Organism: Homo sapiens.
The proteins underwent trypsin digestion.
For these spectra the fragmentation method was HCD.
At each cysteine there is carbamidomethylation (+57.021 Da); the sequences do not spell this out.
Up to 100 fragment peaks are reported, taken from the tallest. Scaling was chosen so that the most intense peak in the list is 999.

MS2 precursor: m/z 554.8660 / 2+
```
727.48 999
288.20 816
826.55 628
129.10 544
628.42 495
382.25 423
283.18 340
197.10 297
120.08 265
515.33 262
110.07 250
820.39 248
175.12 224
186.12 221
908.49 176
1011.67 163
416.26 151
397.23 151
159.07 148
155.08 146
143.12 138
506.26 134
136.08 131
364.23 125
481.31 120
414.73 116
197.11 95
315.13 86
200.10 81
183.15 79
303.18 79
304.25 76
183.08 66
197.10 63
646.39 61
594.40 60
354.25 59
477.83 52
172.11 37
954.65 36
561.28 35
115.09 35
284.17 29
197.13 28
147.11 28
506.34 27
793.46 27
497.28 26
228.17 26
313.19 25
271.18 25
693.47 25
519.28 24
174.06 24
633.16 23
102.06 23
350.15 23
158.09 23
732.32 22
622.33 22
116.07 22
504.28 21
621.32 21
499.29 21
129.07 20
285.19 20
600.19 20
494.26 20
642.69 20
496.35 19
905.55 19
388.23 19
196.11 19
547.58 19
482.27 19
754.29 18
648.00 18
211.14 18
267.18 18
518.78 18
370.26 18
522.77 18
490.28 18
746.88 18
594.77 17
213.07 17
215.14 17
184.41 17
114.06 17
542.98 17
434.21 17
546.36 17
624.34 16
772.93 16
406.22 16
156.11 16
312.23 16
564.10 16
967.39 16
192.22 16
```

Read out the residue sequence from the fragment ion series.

The precursor, m/z 554.8660 with charge state 2+, has neutral mass 1107.717 Da.

From a start of water plus a proton (19.018), the y ions read from the C-terminal end:
y1 175.12: +156.10 = R
y? 303.18: +128.06 = possibly Q, or A + G (order not shown)
y? 416.26: +113.08 = L/I
y? 515.33: +99.07 = V
y? 628.42: +113.09 = L/I
y? 727.48: +99.06 = V
y? 826.55: +99.07 = V
y? 954.65: +128.10 = K
y? 1011.67: +57.02 = G
Going from the last y ion to the whole peptide (MH+): 97.05 = P

b series, read from the N-terminus, beginning at a proton (1.007):
b2 155.08: +154.07 = possibly G + P (order not shown)
b3 283.18: +128.10 = K
b4 382.25: +99.07 = V
b5 481.31: +99.06 = V
b6 594.40: +113.09 = L/I
b7 693.47: +99.07 = V

What the steps support is PGKVVLVL<gap 128.06>R; they leave the rest open. I and L are not distinguished.

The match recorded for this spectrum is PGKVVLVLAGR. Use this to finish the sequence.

- AG: calculated 128.059, observed 128.06
The whole peptide comes to 1107.713 Da, against 1107.717 measured.

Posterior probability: 99%
Labelled peaks: 175.12 -> y1; 303.18 -> y3; 416.26 -> y4; 515.33 -> y5; 628.42 -> y6; 727.48 -> y7; 826.55 -> y8; 954.65 -> y9; 477.83 -> y9^2; 1011.67 -> y10; 506.34 -> y10^2; 155.08 -> b2; 283.18 -> b3; 382.25 -> b4; 481.31 -> b5; 594.40 -> b6; 693.47 -> b7; 158.09 -> y1-NH3; 364.23 -> b4-H2O; 354.25 -> a4; 129.07 -> internal AG; 186.12 -> internal GK; 228.17 -> internal KV; 285.19 -> internal GKV; 312.23 -> internal VVL